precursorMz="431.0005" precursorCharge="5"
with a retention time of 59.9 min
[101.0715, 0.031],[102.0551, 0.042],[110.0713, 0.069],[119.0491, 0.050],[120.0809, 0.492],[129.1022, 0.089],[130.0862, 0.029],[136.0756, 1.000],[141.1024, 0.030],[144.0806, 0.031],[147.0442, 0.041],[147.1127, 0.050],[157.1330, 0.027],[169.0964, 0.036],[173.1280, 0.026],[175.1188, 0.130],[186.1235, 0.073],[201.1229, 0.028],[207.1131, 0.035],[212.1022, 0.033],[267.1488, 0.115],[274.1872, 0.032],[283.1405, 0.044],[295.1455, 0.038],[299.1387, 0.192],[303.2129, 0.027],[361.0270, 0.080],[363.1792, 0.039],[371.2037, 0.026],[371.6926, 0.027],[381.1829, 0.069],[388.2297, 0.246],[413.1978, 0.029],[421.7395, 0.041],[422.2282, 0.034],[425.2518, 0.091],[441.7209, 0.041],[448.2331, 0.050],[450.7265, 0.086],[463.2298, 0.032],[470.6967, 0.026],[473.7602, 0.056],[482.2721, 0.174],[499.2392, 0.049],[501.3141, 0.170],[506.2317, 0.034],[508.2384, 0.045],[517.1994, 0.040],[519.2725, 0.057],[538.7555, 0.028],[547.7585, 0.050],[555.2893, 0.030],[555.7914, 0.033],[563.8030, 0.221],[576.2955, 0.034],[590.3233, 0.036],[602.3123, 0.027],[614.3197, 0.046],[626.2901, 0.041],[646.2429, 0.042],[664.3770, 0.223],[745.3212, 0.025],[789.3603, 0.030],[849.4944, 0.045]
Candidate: FFESYHEVPDGTQC(+71.04)HRK
Confidence in the match: likely
Other contenders: none
Measured neutral mass: 2149.966 Da
Peak assignments:
mz,ion
101.0715,immonium Q
102.0551,immonium E
110.0713,immonium H
120.0809,immonium F
129.1022,y1-H2O
130.0862,y1-NH3
136.0756,immonium Y
147.1127,y1
267.1488,a2
295.1455,b2
303.2129,y2
363.1792,y5-NH3++
371.6926,y5++
441.7209,y7-H2O++
450.7265,y7++
463.2298,internal-HEVP
470.6967,b7++
499.2392,y8-H2O++
508.2384,y8++
547.7585,y9-H2O++
614.3197,y4

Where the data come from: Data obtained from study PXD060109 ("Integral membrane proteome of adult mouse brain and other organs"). Sample: Mus musculus. The sample: genotype: wild type; material: skeletal muscle; extract: integral membrane fraction (carbonate-extracted); time: adult. The enzyme used for digestion was trypsin.